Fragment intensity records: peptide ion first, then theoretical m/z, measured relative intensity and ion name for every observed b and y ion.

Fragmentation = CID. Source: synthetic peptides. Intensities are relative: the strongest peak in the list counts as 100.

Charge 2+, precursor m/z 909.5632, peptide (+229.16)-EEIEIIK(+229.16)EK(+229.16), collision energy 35
359.213   15 = b1; 376.276   13 = y1; 488.255   50 = b2; 505.318   7 = y2; 544.876   17 = y5^2
601.339   15 = b3; 609.397   7 = y6^2; 657.408   7 = b7^2; 665.939   28 = y7^2; 721.929   100 = b8^2
730.382   74 = b4; 843.466   88 = b5; 862.576   24 = y3; 956.550   16 = b6; 975.660   39 = y4
1088.744   28 = y5; 1217.787   22 = y6; 1313.808   13 = b7; 1330.871   23 = y7; 1442.851   12 = b8
1459.914   11 = y8

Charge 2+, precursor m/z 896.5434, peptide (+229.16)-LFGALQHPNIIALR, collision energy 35
288.203   1 = y2; 343.254   29 = b1; 359.240   7 = y3; 472.324   7 = y4; 490.323   21 = b2
498.795   4 = b7^2; 547.344   25 = b3; 585.408   4 = y5; 587.856   2 = y10^2; 604.343   11 = b9^2
618.381   46 = b4; 623.375   2 = y11^2; 660.885   22 = b10^2; 699.451   3 = y6; 717.427   24 = b11^2
725.420   19 = y13^2; 731.465   49 = b5; 752.945   32 = b12^2; 796.504   100 = y7; 809.488   11 = b13^2
859.524   71 = b6; 933.563   72 = y8; 996.583   57 = b7; 1061.621   41 = y9; 1093.636   2 = b8
1174.705   31 = y10; 1207.678   4 = b9; 1245.743   12 = y11; 1302.764   37 = y12; 1320.763   4 = b10
1433.847   9 = b11; 1449.833   40 = y13; 1504.884   6 = b12; 1617.968   12 = b13

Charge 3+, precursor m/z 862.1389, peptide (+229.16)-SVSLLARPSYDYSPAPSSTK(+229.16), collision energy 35
317.202   2 = b1; 374.724   4 = y5^2; 376.276   4 = y1; 416.271   2 = b2; 458.769   3 = y7^2
477.323   4 = y2; 478.808   4 = b7^2; 503.303   3 = b3; 564.355   5 = y3; 570.851   1 = b9^2
616.387   4 = b4; 651.387   5 = y4; 652.382   5 = b10^2; 709.896   100 = b11^2; 729.471   4 = b5
748.440   31 = y5; 791.427   9 = b12^2; 800.508   5 = b6; 819.477   5 = y6; 834.943   18 = b13^2
892.954   2 = y14^2; 916.530   17 = y7; 918.988   9 = b15^2; 928.473   3 = y15^2; 956.609   2 = b7
967.515   1 = b16^2; 985.015   1 = y16^2; 1003.562   6 = y8; 1041.557   2 = y17^2; 1054.547   1 = b18^2
1085.073   7 = y18^2; 1105.071   2 = b19^2; 1134.607   5 = y19^2; 1166.625   27 = y9; 1418.784   2 = b11
1628.801   2 = y13; 1668.879   3 = b13

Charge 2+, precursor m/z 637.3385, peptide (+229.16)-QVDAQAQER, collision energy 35
304.162   1 = y2; 358.229   20 = b1; 432.220   2 = y3; 457.297   11 = b2; 458.728   2 = y8^2
503.257   4 = y4; 572.324   99 = b3; 643.361   4 = b4; 702.353   100 = y6; 771.420   17 = b5
817.380   16 = y7; 842.457   12 = b6; 916.448   22 = y8; 970.516   8 = b7; 1099.558   14 = b8

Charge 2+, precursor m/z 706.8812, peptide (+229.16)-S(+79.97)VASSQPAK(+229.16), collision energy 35
376.276   39 = y1; 397.169   15 = b1; 447.313   5 = y2; 459.266   2 = y7^2; 496.237   4 = b2
508.801   2 = y8^2; 544.366   100 = y3; 567.274   30 = b3; 654.306   11 = b4; 672.424   19 = y4
741.338   5 = b5; 759.456   30 = y5; 846.488   35 = y6; 869.397   16 = b6; 917.525   32 = y7
966.450   2 = b7; 1016.594   26 = y8; 1037.487   9 = b8

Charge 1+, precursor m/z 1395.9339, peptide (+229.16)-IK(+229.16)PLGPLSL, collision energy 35
696.429   10 = y7; 700.512   100 = b2; 797.565   7 = b3; 910.649   41 = b4; 967.670   38 = b5
1053.687   60 = y8; 1064.723   3 = b6; 1177.807   30 = b7; 1264.839   34 = b8

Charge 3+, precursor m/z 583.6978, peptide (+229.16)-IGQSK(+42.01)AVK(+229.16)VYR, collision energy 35
175.119   6 = y1; 338.182   5 = y2; 343.254   12 = b1; 393.240   2 = b5^2; 397.758   4 = y4^2
400.276   5 = b2; 428.758   3 = b6^2; 437.251   5 = y3; 447.292   3 = y5^2; 482.811   9 = y6^2
528.334   25 = b3; 567.863   11 = y7^2; 611.379   12 = y8^2; 615.366   11 = b4; 656.921   79 = b8^2
675.409   7 = y9^2; 703.919   100 = y10^2; 706.456   68 = b9^2; 785.472   10 = b5; 787.987   58 = b10^2
794.509   9 = y4; 856.509   11 = b6; 893.577   5 = y5; 955.577   6 = b7; 964.614   9 = y6
1134.720   1 = y7; 1221.752   3 = y8

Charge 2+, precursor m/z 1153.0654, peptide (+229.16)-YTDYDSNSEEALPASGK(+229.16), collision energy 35
376.276   8 = y1; 393.234   3 = b1; 433.297   6 = y2; 494.281   4 = b2; 520.329   16 = y3
591.366   6 = y4; 609.308   34 = b3; 688.419   100 = y5; 709.870   1 = y12^2; 767.383   1 = y13^2
772.371   6 = b4; 801.503   15 = y6; 872.540   12 = y7; 887.398   40 = b5; 974.430   3 = b6
1001.583   6 = y8; 1088.473   7 = b7; 1130.625   4 = y9; 1175.505   2 = b8; 1217.657   4 = y10
1304.548   7 = b9; 1331.700   2 = y11; 1418.732   18 = y12; 1433.591   9 = b10; 1504.628   15 = b11
1533.759   4 = y13; 1617.712   26 = b12; 1696.823   9 = y14; 1785.802   2 = b14

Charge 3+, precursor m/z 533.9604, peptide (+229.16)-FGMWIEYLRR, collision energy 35
175.119   24 = y1; 222.656   2 = y3^2; 304.187   45 = y4^2; 331.220   4 = y2; 368.709   8 = y5^2
377.239   9 = b1; 425.251   10 = y6^2; 434.260   15 = b2; 444.304   38 = y3; 518.290   17 = y7^2
565.301   55 = b3; 583.811   2 = y8^2; 607.367   16 = y4; 612.321   14 = y9^2; 713.381   100 = b9^2
736.410   21 = y5; 751.380   66 = b4; 849.494   3 = y6; 864.464   15 = b5; 993.507   23 = b6
1156.570   4 = b7; 1269.654   3 = b8

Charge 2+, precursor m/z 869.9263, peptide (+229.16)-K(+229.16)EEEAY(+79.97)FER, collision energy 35
304.162   3 = y2; 451.230   6 = y3; 487.782   13 = b4^2; 523.300   16 = b5^2; 587.428   57 = b1
644.815   23 = b6^2; 694.260   13 = y4; 716.471   69 = b2; 718.349   15 = b7^2; 765.297   81 = y5
782.870   66 = b8^2; 845.513   77 = b3; 894.339   7 = y6; 974.556   100 = b4; 1023.382   25 = y7
1045.593   23 = b5; 1152.425   12 = y8; 1288.623   8 = b6; 1435.691   6 = b7; 1564.734   53 = b8

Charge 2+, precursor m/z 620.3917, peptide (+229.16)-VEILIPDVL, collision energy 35
443.250   71 = y4; 458.281   1 = b2; 556.334   4 = y5; 571.365   2 = b3; 669.418   2 = y6
684.449   3 = b4; 797.533   100 = b5; 894.586   3 = b6; 1009.613   4 = b7

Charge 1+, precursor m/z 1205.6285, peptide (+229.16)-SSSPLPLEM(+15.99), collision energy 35
404.234   3 = b2; 491.266   14 = b3; 505.233   13 = y4; 588.319   2 = b4; 701.403   85 = b5
715.370   11 = y6; 798.456   2 = b6; 802.401   4 = y7; 889.434   2 = y8; 911.540   30 = b7
1040.583   100 = b8